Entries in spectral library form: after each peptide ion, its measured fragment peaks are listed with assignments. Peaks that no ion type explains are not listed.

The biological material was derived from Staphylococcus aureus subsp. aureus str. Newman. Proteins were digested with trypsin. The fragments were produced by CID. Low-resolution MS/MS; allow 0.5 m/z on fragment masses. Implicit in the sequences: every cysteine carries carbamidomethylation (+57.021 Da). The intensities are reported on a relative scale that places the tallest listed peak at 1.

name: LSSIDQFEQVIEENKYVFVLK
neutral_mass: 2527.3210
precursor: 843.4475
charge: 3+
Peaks
635.1(0.05) y10^2|771.0(0.19) y19-18^3|777.1(0.10) y19^3|
805.1(0.04) y13^2|869.8(0.12) y14^2|943.4(0.32) y15^2|
1007.3(0.27) y16^2|1064.9(1.00) y17^2|1135.1(0.02) b19^2|
1165.1(0.52) y19^2|1208.5(0.17) y20^2
Chance of being right: 99%

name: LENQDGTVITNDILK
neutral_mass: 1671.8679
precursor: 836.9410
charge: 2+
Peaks
600.4(0.23) b5|602.4(0.19) y5|703.4(0.81) y6|
715.9(0.22) y13^2|816.5(1.00) y7|857.4(0.10) b8|
915.6(0.53) y8|952.6(0.18) b9-18|970.6(0.13) b9|
1016.7(0.22) y9|1073.6(0.63) y10|1074.6(0.08) y10 M+1|
1188.7(0.54) y11|1316.8(0.11) y12|1430.8(0.14) y13
Chance of being right: 99%

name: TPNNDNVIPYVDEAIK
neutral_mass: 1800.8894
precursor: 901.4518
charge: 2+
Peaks
542.2(0.05) b5|575.4(0.04) y5|656.3(0.03) b6|
674.4(0.05) y6|737.4(0.05) b7-18|738.4(0.10) b7-17|
755.3(0.05) b7|837.5(0.04) y7|868.5(0.18) b8|
869.5(0.05) b8 M+1|934.6(1.00) y8|1047.6(0.41) y9|
1146.7(0.07) y10|1227.7(0.04) b11|1260.7(0.08) y11|
1375.9(0.04) y12|1489.9(0.03) y13
Chance of being right: 99%

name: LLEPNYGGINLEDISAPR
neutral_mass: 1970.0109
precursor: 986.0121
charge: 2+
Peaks
343.2(0.02) y3|430.2(0.04) y4|543.3(0.05) y5|
658.5(0.04) y6|730.4(0.03) b6|808.7(1.00) y15^2|
873.1(0.09) y16^2|900.6(0.02) y8|901.5(0.02) y8 M+1|
957.7(0.03) b9|958.6(0.01) b9 M+1|1014.5(0.09) y9|
1015.6(0.03) y9 M+1|1241.7(0.11) y12|1242.8(0.07) y12 M+1|
1404.7(0.04) y13|1405.8(0.03) y13 M+1|1541.8(0.01) b14|
1543.0(0.01) b14 M+1|1615.9(0.07) y15|1617.0(0.03) y15 M+1
Chance of being right: 99%

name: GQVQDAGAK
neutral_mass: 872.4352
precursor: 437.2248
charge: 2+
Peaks
169.0(0.10) b2-17|186.0(0.34) b2|275.2(0.04) y3|
285.1(0.19) b3|344.7(0.08) y7^2|346.2(0.06) y4|
396.3(0.03) b4-17|408.9(0.04) y8^2|413.2(0.05) b4|
428.5(0.87) parent-18^2|461.2(0.13) y5|528.2(0.03) b5|
572.3(0.02) y6-17|589.3(0.63) y6|599.3(0.03) b6|
688.4(1.00) y7|727.4(0.03) b8
Chance of being right: 99%